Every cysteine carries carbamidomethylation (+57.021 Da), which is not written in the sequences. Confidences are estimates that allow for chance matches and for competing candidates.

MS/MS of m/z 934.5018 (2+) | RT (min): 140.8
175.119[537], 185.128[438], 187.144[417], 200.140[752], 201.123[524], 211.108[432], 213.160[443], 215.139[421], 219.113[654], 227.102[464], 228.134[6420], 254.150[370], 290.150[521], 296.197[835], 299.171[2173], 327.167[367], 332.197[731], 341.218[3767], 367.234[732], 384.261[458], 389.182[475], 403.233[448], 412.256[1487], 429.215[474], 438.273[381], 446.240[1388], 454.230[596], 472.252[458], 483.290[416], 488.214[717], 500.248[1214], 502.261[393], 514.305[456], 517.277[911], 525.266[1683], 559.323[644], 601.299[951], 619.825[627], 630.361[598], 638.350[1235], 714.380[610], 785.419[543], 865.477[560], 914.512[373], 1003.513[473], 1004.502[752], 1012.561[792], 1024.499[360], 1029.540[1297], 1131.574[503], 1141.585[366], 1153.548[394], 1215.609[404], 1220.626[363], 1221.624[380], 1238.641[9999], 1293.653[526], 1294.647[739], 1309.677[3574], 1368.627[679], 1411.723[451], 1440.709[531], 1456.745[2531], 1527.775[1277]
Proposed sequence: INLAFAPEFNIIAGSYK [99%]
Modified residues: none | Monoisotopic mass: 1866.9880 Da | Precursor error: +0.6 ppm | Explained intensity: 72% | Bonds covered: 10 of 16 | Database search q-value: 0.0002 | From protein: Porin (aq_1862, O67714) | Protein positions: 105-121 | Species: Aquifex aeolicus | Precursor neutral mass: 1866.989 Da | Cleavage: one end was not made by the enzyme | Order taken from the database: I1-N2, E8-F9, N10-I11, G14-K17
Matched peaks:
1238.641  y(11)
228.134  b(2)
341.218  b(3)
1309.677  y(12)
1456.745  y(13)
299.171  int. NLA
525.266  y(5)
412.256  b(4)
446.240  int. NLAF
1527.775  y(14)
638.350  y(6)
601.299  int. PEFNI
200.140  a(2)
332.197  int. LAF
488.214  int. PEFN
219.113  int. AF
559.323  b(5)
619.825  y(11) 2+
714.380  int. PEFNII
630.361  b(6)
454.230  y(4)
865.477  y(8)
290.150  int. AFA
227.102  int. PE
384.261  a(4)
403.233  int. LAFA
185.128  int. LA
211.108  b(2)-NH3
1221.624  y(11)-NH3
1141.585  y(10)
1220.626  y(11)-H2O

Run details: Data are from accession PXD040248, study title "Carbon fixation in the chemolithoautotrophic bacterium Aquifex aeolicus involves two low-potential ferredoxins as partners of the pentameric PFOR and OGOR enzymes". Sample source (organism): Aquifex aeolicus. The sample: strain: VF5; material: cells; medium: SME mineral medium with thiosulfate under H2/CO2; time: late exponential phase; extract: total protein extract (5% SDS), S-Trap digestion. Proteolysis was carried out with trypsin. Fragment spectra were generated by HCD and measured on Q Exactive.